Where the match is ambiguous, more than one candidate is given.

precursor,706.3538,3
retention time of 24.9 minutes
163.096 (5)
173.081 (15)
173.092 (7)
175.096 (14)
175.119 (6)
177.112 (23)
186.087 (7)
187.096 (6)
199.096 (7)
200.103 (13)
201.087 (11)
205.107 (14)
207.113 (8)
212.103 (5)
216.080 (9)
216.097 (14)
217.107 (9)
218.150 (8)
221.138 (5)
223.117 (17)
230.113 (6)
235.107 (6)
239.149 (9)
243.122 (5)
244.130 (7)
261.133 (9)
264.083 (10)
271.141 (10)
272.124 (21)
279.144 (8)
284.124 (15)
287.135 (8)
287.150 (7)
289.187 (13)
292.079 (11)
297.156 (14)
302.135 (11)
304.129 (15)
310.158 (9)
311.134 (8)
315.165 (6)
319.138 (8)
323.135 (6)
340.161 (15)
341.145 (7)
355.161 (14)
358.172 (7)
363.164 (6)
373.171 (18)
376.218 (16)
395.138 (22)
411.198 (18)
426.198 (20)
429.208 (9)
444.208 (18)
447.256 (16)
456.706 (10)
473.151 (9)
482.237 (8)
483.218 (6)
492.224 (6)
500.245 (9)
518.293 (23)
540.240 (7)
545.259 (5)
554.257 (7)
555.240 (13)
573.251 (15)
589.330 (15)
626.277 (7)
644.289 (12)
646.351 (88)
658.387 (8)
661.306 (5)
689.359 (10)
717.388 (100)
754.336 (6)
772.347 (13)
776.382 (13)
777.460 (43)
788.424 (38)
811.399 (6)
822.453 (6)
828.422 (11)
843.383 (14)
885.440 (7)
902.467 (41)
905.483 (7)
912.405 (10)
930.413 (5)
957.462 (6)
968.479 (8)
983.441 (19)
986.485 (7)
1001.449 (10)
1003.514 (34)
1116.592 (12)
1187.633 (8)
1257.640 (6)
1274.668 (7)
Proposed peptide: AAETAEAQASALTNAAGAAASAAK
ID confidence: firm
Elemental formula: C86H145N27O35
Calculated monoisotopic mass: 2116.0396 Da
Matched intensity: 61%
Residues whose order the peaks leave open: A1-E3, A23-K24
Peaks accounted for: y2+ (218.15); y3+ (289.19); y4+ (376.22); y5+ (447.26); y6+ (518.29); y7+ (589.33); y8+ (646.35); y9+ (717.39); y10+ (788.42); y11+ (902.47); y12+ (1003.51); y13+ (1116.59); y14+ (1187.63); y15+ (1274.67); b3+ (272.12); b4+ (373.17); b5+ (444.21); b6+ (573.25); b7+ (644.29); b8+ (772.35); b9+ (843.38); b10+ (930.41); b11+ (1001.45); y8-NH3++ (315.17); y11-NH3+ (885.44); y12-NH3+ (986.49); y15-NH3+ (1257.64); y19-H2O++ (828.42); b4-H2O+ (355.16); b5-H2O+ (426.20); b6-H2O+ (555.24); b7-H2O+ (626.28); b8-H2O+ (754.34); b10-H2O+ (912.41); b11-H2O+ (983.44); a3+ (244.13); a6+ (545.26); internal TA (173.09); internal NA (186.09); internal AQ (200.10); internal AE (201.09); internal ASA-H2O (212.10); internal TN (216.10); internal ASA (230.11); internal AQA (271.14); internal AET-H2O (284.12); internal QAS (287.14); internal AET (302.14); internal AQAS (358.17)

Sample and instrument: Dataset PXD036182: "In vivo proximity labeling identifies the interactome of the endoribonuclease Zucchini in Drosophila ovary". The sample derives from Drosophila melanogaster. Experimental condition: material: ovary; extract: streptavidin-enriched biotinylated peptides. The proteins were cleaved with trypsin. These are HCD spectra acquired on Orbitrap Eclipse.